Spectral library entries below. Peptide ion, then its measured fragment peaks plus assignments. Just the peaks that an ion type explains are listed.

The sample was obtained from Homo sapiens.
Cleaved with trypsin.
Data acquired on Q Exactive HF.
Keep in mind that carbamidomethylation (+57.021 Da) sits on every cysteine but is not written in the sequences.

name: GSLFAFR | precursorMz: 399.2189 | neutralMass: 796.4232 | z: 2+
n,mass/charge,I(rel),assignment
1,86.097,10000,imm L/I
2,117.066,970,a2
3,120.081,3179,imm F
4,127.051,266,b2-H2O
5,145.061,873,b2
6,175.119,2246,y1
7,201.124,282,internal SL
8,219.113,399,internal FA
9,240.135,1412,b3-H2O
10,258.143,357,b3
11,305.162,529,y2-NH3
12,322.187,1382,y2
13,393.224,4851,y3
14,540.293,6401,y4
15,653.375,374,y5
Certainty: firm

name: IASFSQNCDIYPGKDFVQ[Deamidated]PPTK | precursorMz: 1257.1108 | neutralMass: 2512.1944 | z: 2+
n,mass/charge,I(rel),assignment
1,185.129,167,b2
2,272.160,159,b3
3,296.160,174,internal PPT
4,345.212,913,y3
5,424.252,544,y4-H2O
6,442.266,10000,y4
7,553.297,535,y5-H2O
8,571.307,747,y5
9,616.310,161,b6-H2O
10,748.365,169,b7
11,817.448,617,y7
12,932.460,514,y8
13,1005.413,147,b9-H2O
14,1006.401,175,b9-NH3
15,1023.419,1096,b9
16,1047.996,311,y18++
17,1117.584,467,y10
18,1118.512,331,b10-H2O
19,1119.484,299,b10-NH3
20,1136.519,539,b10
21,1165.035,349,y20++
22,1196.623,435,y11-H2O
23,1214.643,4885,y11
24,1248.093,286,precursor-H2O++
25,1281.559,300,b11-H2O
26,1282.548,341,b11-NH3
27,1299.564,623,b11
28,1377.706,2183,y12
29,1490.777,747,y13
30,1605.796,507,y14
31,1696.767,162,b15
32,1765.846,660,y15
33,1879.908,596,y16
34,1942.875,298,b17
35,2054.908,301,b18-NH3
36,2071.954,1455,b18
Certainty: firm

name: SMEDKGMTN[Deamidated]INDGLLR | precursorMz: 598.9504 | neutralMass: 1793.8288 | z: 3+
n,mass/charge,I(rel),assignment
1,175.119,4636,y1
2,186.125,488,internal KG
3,191.085,6724,a2
4,219.079,2141,b2
5,228.134,798,internal IN
6,271.175,592,y2-NH3
7,288.202,1750,y2
8,458.309,7437,y4
9,573.335,3950,y5
10,648.259,826,b6
11,670.349,1804,y6-NH3
12,687.378,10000,y6
13,779.294,754,b7
14,800.454,1743,y7
15,977.371,561,b9-H2O
16,995.382,4834,b9
17,1016.535,939,y9
18,1204.605,1569,y11
Certainty: firm